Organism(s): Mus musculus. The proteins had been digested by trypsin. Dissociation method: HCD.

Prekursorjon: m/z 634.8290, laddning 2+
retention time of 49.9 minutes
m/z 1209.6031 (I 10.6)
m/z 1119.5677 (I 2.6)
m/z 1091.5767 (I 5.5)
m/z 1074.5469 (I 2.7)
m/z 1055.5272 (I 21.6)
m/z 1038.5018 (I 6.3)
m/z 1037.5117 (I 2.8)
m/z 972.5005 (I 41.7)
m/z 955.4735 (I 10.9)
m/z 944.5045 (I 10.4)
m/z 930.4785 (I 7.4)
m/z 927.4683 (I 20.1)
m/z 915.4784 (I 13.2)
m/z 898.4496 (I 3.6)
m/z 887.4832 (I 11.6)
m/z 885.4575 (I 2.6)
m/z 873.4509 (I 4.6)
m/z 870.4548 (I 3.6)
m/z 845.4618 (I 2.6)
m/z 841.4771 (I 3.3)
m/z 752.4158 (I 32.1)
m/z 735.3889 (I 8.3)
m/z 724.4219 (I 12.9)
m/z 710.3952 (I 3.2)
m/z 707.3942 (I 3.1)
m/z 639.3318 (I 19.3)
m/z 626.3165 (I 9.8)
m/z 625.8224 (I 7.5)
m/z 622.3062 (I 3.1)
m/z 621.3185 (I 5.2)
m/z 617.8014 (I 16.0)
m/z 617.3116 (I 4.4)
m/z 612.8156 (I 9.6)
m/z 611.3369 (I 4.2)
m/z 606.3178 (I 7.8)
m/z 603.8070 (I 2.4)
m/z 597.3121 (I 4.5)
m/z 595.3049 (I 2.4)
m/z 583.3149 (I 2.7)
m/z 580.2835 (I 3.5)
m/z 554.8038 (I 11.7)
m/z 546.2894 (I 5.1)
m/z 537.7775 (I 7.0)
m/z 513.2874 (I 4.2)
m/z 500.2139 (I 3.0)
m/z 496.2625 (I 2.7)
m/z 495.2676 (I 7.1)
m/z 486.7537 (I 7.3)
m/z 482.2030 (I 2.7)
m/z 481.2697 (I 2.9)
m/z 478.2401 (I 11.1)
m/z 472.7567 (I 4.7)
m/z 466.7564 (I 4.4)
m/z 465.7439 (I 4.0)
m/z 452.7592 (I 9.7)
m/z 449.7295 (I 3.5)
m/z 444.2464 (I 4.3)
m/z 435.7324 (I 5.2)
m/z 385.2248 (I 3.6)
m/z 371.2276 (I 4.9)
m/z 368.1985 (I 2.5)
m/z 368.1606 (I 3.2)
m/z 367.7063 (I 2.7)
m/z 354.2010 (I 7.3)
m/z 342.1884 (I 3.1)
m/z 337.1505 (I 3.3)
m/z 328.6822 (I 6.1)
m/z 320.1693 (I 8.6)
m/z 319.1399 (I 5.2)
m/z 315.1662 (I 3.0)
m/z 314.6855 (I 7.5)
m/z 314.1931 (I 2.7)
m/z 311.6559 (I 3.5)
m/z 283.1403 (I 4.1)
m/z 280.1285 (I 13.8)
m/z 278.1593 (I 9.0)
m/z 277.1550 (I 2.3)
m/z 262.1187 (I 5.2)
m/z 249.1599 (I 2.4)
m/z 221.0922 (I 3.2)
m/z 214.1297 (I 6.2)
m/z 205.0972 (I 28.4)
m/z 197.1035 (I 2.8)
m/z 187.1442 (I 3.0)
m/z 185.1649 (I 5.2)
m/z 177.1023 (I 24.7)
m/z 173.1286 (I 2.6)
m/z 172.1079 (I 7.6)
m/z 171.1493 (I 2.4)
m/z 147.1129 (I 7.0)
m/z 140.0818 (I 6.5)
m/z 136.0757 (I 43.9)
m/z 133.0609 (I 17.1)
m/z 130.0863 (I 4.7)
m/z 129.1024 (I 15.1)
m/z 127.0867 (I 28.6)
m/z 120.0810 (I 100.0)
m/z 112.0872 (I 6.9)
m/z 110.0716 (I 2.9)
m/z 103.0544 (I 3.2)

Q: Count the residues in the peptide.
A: The peptide is 11 residues long.

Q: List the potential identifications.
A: [+57.0215]-RQGRTLYGFGG
P(correct): 0.90

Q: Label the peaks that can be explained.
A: imm. R-NH3 = 112.0872, imm. F = 120.0810, y2 = 133.0609, imm. Y = 136.0757, internal-GF-CO = 177.1023, internal-GF = 205.0972, b1 = 214.1297, internal-YG = 221.0922, internal-LY-CO = 249.1599, y3-H2O = 262.1187, internal-LY = 277.1550, y3 = 280.1285, a2 = 314.1931, y4-H2O = 319.1399, b5-NH3^2 = 320.1693, b5^2 = 328.6822, y4 = 337.1505, b2 = 342.1884, internal-YGF = 368.1606, b6^2 = 385.2248, b7^2 = 466.7564, b8-NH3^2 = 486.7537, b8^2 = 495.2676, y5 = 500.2139, b10^2 = 597.3121, precursor-H2O^2 = 625.8224, precursor-NH3^2 = 626.3165, b5-NH3 = 639.3318, b6-NH3 = 752.4158, y8 = 870.4548, b7-NH3 = 915.4784, y9 = 927.4683, b8-NH3 = 972.5005, y10-H2O = 1037.5117, y10-NH3 = 1038.5018, y10 = 1055.5272, b9-NH3 = 1119.5677

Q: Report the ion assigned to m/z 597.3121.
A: At m/z 597.3121: b10^2, corresponding to the first 10 residues (RQGRTLYGFG), charge 2+.

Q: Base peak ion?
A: m/z 120.0810 is labelled imm. F, which refers to the immonium ion of phenylalanine.

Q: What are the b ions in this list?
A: b1, b2, b5, b6, b7, b8 and b10.

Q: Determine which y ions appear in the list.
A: y2, y3, y4, y5, y8, y9 and y10.